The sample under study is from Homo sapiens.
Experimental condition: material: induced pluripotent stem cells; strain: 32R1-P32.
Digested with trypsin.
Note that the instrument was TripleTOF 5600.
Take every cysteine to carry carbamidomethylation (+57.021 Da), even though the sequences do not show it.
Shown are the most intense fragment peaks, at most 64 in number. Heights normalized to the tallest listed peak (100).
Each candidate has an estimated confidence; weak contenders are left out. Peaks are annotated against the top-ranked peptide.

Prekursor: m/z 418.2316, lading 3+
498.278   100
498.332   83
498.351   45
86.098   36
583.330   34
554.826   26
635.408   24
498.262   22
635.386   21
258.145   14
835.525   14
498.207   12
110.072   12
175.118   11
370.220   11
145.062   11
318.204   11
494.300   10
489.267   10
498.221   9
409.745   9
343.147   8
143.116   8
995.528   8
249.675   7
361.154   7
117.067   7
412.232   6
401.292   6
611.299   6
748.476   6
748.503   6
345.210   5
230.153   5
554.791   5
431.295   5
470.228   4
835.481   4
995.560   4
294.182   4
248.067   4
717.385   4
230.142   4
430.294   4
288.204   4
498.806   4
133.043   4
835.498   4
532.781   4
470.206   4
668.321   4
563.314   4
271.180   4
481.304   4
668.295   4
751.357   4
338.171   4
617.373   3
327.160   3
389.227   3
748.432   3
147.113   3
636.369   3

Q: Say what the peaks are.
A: L/I immonium 86.098; H immonium 110.072; a2 117.067; C(cam) immonium 133.043; b2 145.062; y1 175.118; a3 230.153; y4++ 249.675; b3 258.145; y2-NH3 271.180; y2 288.204; y5++ 318.204; internal ICS-H2O 343.147; internal ICS 361.154; y9+++ 370.220; y3 401.292; y7-NH3++ 409.745; parent-H2O+++ 412.232; y4-NH3 481.304; y8-H2O++ 489.267; y8++ 498.278; y4 498.332; y9++ 554.826; y10++ 583.330; y5 635.408; y6 748.476; y7 835.525; y8 995.560

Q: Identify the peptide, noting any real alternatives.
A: SGICSLHPLLR
Estimated confidence: 99%